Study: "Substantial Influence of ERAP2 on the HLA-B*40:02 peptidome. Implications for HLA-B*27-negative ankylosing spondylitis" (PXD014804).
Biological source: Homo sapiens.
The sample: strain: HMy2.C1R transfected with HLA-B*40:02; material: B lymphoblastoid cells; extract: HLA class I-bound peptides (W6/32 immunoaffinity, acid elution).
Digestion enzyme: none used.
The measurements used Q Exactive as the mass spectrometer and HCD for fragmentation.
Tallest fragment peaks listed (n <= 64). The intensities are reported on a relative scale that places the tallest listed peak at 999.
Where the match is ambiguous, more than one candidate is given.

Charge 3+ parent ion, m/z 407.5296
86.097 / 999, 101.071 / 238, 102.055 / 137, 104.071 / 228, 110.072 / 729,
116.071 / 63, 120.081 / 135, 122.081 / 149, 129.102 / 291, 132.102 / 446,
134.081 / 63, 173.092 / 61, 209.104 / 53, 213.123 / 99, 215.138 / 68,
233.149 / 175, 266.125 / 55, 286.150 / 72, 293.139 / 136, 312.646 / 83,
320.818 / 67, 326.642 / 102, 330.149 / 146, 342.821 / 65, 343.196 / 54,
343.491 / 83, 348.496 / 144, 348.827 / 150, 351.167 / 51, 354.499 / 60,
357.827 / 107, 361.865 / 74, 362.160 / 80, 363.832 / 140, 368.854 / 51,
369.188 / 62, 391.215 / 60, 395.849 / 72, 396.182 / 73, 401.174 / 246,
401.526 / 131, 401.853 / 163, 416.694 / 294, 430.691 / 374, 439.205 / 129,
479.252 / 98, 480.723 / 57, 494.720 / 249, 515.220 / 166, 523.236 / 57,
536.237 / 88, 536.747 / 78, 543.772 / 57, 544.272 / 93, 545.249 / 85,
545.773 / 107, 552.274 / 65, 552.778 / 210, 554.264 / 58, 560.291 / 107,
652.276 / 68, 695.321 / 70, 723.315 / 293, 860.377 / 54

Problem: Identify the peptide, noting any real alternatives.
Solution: REDNHAHQTL
ID confidence: 0.99

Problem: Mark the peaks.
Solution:
86.097  L/I immonium
101.071  Q immonium
102.055  E immonium
110.072  H immonium
132.102  y1
209.104  internal-HA
215.138  y2-H2O
233.149  y2
266.125  internal-HQ
286.150  b2
326.642  b5++
343.196  y3-H2O
362.160  b6++
401.174  b3
401.526  precursor-H2O+++
401.853  precursor-NH3+++
430.691  b7++
494.720  b8++
515.220  b4
536.237  b9-H2O++
545.249  b9++
552.274  y5-NH3
652.276  b5
695.321  a6
723.315  b6
860.377  b7

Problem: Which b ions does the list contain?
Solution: b2, b3, b4, b5, b6, b7, b8 and b9.

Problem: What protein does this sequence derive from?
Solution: Small conductance calcium-activated potassium channel protein 3 (KCNN3, Q9UGI6), residues 224 to 233.

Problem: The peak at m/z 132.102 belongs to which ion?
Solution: m/z: 132.102 | Ion: y1 | Description: the last residue (L), charge 1+

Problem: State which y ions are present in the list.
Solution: y1 and y2.